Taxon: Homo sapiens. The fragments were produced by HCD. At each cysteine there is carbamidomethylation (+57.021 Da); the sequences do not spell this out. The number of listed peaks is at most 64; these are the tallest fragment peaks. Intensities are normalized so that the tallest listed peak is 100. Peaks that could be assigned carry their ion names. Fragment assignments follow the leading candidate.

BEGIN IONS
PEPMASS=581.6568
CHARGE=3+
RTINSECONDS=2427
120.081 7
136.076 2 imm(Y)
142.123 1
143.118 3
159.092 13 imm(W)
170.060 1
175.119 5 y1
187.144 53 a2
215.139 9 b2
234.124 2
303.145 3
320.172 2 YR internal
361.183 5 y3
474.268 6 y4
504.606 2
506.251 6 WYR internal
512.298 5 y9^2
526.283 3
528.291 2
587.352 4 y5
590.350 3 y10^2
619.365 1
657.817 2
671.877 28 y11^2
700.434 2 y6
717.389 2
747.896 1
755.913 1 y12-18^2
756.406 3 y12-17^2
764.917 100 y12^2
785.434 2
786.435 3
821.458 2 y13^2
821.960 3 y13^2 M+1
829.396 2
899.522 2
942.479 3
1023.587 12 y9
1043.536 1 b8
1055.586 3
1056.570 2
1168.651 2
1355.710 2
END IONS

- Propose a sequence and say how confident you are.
  TLWYRPPELLLGER (high, 99%)

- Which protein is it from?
  Cyclin-dependent kinase 9 (CDK9, P50750), residues 191 to 204.

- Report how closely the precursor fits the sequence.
  Expected m/z 581.6578; deviation -1.7 ppm.